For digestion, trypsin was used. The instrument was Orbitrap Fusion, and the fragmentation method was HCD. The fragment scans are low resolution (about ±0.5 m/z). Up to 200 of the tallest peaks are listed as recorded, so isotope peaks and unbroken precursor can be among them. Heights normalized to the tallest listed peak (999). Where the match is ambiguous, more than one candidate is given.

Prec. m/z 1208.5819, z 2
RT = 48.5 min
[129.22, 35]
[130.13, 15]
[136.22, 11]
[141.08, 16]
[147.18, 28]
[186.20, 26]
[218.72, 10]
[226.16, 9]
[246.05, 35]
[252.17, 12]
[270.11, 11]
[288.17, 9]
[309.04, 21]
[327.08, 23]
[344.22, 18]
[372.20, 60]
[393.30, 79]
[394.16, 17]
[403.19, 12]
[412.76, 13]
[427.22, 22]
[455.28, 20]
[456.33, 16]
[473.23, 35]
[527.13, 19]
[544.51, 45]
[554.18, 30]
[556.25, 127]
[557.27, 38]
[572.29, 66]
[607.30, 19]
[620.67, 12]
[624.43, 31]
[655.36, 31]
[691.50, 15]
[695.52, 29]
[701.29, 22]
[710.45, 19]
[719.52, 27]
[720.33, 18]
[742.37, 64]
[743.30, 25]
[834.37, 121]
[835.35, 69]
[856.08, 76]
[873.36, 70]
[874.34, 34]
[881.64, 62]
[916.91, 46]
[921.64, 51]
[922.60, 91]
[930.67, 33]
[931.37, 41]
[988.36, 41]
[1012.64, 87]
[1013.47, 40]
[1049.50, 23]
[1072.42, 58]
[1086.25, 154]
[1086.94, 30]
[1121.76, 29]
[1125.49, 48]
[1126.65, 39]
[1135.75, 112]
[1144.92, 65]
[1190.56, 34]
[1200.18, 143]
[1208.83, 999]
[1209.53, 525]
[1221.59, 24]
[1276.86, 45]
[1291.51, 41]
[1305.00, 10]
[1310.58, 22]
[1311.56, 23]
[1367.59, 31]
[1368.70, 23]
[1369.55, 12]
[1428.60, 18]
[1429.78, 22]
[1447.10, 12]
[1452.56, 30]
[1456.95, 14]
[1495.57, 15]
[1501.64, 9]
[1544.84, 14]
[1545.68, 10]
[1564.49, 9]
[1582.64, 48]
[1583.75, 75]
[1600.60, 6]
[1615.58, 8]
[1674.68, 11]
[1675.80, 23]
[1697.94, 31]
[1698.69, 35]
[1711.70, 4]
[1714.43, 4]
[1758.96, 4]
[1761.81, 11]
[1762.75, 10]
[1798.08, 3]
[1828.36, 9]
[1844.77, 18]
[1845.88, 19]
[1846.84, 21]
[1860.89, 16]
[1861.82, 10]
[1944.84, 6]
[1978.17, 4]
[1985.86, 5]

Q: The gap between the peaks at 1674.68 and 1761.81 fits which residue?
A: Between the peaks lies a gap of 87.13, matching serine (S), for which the residue mass is 87.03.

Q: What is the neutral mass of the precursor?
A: Multiplying (m/z − 1.00728) by 2 gives a neutral mass of 2415.149 Da.

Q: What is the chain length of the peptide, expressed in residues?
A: A total of 22 residues.

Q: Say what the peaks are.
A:
136.22 → Y immonium
147.18 → y(1)
186.20 → b(2)
246.05 → y(2)
344.22 → a(4)
372.20 → b(4)
393.30 → y(3)
394.16 → y(3) 13C
455.28 → b(5)-H2O
473.23 → b(5)
554.18 → b(6)-H2O
556.25 → y(4)
557.27 → y(4) 13C
572.29 → b(6)
655.36 → y(5)
701.29 → b(7)-H2O
742.37 → y(6)
743.30 → y(6) 13C
834.37 → b(8)
835.35 → b(8) 13C
873.36 → y(7)
874.34 → y(7) 13C
881.64 → b(17)(2+)
922.60 → b(18)-NH3(2+) or y(16)(2+)
988.36 → y(8)
1012.64 → b(19)(2+)
1049.50 → b(10)
1072.42 → y(19)(2+)
1125.49 → y(9)
1126.65 → y(9) 13C
1135.75 → b(21)(2+) or y(21)-H2O(2+)
1144.92 → y(21)(2+)
1291.51 → b(13)
1310.58 → y(11)
1367.59 → y(12)
1368.70 → y(12) 13C
1428.60 → b(14)
1495.57 → y(13)
1582.64 → y(14)
1674.68 → b(16)
1761.81 → b(17)
1762.75 → b(17) 13C
1844.77 → y(16)
1845.88 → y(16) 13C
1860.89 → b(18)
1861.82 → b(18) 13C

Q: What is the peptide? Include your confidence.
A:
* KGSVTVFDSQGNAHDMSVYFVK 99%